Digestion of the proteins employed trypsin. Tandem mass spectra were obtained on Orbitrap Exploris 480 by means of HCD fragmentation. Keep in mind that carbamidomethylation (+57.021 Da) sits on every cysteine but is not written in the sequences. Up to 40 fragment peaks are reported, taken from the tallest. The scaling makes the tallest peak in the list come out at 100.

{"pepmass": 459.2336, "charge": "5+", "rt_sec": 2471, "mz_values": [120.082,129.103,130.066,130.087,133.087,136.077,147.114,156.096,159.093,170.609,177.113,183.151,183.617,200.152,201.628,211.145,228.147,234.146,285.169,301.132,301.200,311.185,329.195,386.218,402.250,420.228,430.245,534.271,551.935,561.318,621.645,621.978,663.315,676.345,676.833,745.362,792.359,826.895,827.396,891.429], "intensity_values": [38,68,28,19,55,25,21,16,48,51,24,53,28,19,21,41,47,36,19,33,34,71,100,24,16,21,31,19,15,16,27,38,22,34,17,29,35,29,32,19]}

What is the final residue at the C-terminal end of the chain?
K, that is, lysine.

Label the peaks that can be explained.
{"147.114": "y1 +K", "234.146": "y2 +S", "420.228": "y3 +W", "534.271": "y4 +N", "663.315": "y5 +E", "792.359": "y6 +E", "891.429": "y7 +V", "676.833": "y11²⁺", "745.362": "y12²⁺ +H", "826.895": "y13²⁺ +Y", "621.645": "y15³⁺ +PL", "228.147": "b2 +RA", "329.195": "b3 +T", "430.245": "b4 +T", "129.103": "y1-H2O", "130.087": "y1-NH3", "311.185": "b3-H2O", "156.096": "b3-H2O²⁺", "200.152": "a2", "301.200": "a3", "402.250": "a4", "183.151": "internal-PL-CO", "211.145": "internal-PL", "301.132": "internal-YH", "120.082": "imm(F)", "136.077": "imm(Y)", "159.093": "imm(W)", "621.978": "y15³⁺ iso1", "827.396": "y13²⁺ iso1"}

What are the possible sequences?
{"RATTPLYHGFKEVEENWSK": 0.99}

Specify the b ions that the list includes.
b2, b3 and b4.